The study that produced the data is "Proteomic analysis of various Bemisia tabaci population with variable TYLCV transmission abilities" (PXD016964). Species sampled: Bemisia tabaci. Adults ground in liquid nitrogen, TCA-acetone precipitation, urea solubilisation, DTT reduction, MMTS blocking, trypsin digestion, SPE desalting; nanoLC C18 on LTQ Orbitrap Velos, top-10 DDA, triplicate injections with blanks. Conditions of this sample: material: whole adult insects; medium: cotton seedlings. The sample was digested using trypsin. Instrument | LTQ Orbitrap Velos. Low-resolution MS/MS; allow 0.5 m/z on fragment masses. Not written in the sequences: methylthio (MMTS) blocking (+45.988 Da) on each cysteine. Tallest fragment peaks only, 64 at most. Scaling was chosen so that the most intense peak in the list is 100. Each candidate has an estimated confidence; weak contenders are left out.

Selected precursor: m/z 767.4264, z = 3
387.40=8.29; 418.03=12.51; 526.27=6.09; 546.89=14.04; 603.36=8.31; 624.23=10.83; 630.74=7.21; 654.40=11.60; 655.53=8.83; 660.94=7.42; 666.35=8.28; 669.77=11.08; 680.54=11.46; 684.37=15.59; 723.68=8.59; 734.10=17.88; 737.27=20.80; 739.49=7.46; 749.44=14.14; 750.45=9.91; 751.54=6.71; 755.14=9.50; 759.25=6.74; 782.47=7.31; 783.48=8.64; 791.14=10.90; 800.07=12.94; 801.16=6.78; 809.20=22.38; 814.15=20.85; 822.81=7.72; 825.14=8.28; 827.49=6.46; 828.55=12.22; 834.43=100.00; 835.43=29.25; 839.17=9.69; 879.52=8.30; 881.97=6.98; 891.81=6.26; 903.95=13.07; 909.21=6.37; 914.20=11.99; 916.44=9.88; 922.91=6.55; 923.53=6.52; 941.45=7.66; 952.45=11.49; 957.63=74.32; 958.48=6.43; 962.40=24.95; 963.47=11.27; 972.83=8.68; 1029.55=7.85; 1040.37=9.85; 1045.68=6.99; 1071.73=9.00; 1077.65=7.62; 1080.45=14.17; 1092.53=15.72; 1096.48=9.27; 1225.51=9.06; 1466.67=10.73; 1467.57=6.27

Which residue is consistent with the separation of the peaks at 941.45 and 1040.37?
The interval measures 98.92 and matches valine (V), residue mass 99.07.

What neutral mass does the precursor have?
Subtract 1.00728 from the m/z and multiply the result by 3: 2299.257 Da.

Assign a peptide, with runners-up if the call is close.
SADLPSLGSIVQGLQPLSLNYK, 0.90

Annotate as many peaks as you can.
624.23 is y5, 737.27 is y6, 834.43 is y7, 418.03 is y7++, 962.40 is y8, 630.74 is y11++, 680.54 is y12++, 809.20 is y15++, 909.21 is y17++, 957.63 is y18++, 1071.73 is y20++, 684.37 is b7, 941.45 is b10, 1040.37 is b11, 1225.51 is b13, 669.77 is b14++, 1466.67 is b15, 734.10 is b15++, 782.47 is b16++, 839.17 is b17++, 1077.65 is b21++, 800.07 is y15-H2O++, 666.35 is b7-H2O, 923.53 is b10-H2O, 660.94 is b14-H2O++, 835.43 is y7 isotope, 963.47 is y8 isotope, 1467.57 is b15 isotope

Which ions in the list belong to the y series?
y5, y6, y7, y8, y11, y12, y15, y17, y18 and y20.